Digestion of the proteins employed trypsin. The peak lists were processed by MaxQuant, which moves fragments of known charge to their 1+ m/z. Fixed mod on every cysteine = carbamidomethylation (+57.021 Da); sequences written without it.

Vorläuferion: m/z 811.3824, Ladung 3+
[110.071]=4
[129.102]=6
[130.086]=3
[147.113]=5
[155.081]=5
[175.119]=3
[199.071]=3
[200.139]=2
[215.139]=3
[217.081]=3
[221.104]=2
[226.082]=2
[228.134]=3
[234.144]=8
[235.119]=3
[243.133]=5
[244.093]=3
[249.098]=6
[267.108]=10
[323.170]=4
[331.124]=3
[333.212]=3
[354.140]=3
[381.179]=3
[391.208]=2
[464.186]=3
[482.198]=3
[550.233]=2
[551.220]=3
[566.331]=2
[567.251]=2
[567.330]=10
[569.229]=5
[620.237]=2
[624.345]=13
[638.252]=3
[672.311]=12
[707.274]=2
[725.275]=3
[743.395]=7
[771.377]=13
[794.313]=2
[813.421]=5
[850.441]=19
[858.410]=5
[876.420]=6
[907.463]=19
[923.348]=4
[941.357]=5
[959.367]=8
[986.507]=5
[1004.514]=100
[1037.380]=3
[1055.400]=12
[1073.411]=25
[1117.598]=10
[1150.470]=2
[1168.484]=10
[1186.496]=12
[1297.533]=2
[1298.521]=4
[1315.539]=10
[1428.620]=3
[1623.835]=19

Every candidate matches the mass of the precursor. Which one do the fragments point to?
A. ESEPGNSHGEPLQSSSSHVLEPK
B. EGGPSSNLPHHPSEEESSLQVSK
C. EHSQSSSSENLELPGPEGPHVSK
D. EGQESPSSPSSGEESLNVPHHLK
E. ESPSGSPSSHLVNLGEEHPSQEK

Option C. Per candidate, the matched b and y ions number 2 for A, 4 for B, 17 for C, 1 for D and 2 for E.

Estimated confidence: 0.99
Peaks accounted for: immonium H (110.071) | y1-H2O (129.102) | y1-NH3 (130.086) | y1 (147.113) | internal PG (155.081) | internal SE-H2O (199.071) | internal NL-CO (200.139) | internal LE-CO (215.139) | internal SE (217.081) | internal EN-H2O (226.082) | internal NL (228.134) | y2 (234.144) | internal PH (235.119) | internal LE (243.133) | internal EN (244.093) | b2-H2O (249.098) | b2 (267.108) | internal SEN (331.124) | y3 (333.212) | b3 (354.140) | internal PGPE (381.179) | internal GPHV (391.208) | b4-H2O (464.186) | b4 (482.198) | b5-H2O (551.220) | b5 (569.229) | y6 (624.345) | b6-H2O (638.252) | y8 (850.441) | y9 (907.463) | b9-H2O (941.357) | b9 (959.367) | y10-H2O (986.507) | y10 (1004.514) | b10-H2O (1055.400) | b10 (1073.411) | y11 (1117.598) | b11-H2O (1168.484) | b11 (1186.496) | b12-H2O (1297.533) | b12-NH3 (1298.521) | b12 (1315.539) | b13 (1428.620)